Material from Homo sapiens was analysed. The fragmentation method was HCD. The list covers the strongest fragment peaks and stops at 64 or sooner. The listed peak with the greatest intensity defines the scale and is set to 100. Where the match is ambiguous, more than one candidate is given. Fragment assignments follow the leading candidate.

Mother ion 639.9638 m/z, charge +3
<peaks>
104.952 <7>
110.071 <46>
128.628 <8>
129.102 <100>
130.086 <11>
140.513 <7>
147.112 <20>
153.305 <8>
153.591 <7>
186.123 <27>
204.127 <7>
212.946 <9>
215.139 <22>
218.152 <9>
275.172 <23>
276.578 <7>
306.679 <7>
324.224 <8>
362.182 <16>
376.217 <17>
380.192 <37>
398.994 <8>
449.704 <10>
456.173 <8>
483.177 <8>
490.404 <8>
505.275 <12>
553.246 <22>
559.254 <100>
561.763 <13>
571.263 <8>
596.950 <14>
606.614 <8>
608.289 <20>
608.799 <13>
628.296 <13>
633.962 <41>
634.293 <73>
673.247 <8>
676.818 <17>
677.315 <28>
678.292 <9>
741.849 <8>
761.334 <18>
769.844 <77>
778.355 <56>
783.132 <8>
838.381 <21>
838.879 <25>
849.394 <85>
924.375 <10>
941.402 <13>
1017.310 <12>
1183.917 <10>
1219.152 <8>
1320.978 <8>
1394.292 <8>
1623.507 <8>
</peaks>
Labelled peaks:
| m/z | ion |
|---|---|
| 147.112 | y(1) +K |
| 218.152 | y(2) +A |
| 275.172 | y(3) +G |
| 376.217 | y(4) +T |
| 677.315 | y(7) +GDE |
| 778.355 | y(8) +T |
| 849.394 | y(9) +A |
| 676.818 | y(15)²⁺ |
| 769.844 | y(17)²⁺ +GE |
| 838.381 | y(18)²⁺ +H |
| 559.254 | y(18)³⁺ |
| 596.950 | y(19)³⁺ +L |
| 380.192 | b(3) +ELH |
| 941.402 | b(10) |
| 129.102 | y(1)-H2O |
| 130.086 | y(1)-NH3 |
| 761.334 | y(8)-NH3 |
| 362.182 | b(3)-H2O |
| 561.763 | b(12)-H2O²⁺ |
| 215.139 | a(2) |
| 633.962 | p-H2O³⁺ |
| 634.293 | p-NH3³⁺ |
| 186.123 | internal GK |
| 110.071 | H immonium |
| 838.879 | y(18)²⁺ 13C |
Possible sequences:
#1 ELHGEGSSSGKATGDETGAK [high, 99%]
Modified residues: none
Error: -0.8 ppm
Share of listed intensity explained: 75%
Backbone bonds with an ion: 12 of 19
Source protein: Small ribosomal subunit protein eS1 (RPS3A, P61247)
Organism: Homo sapiens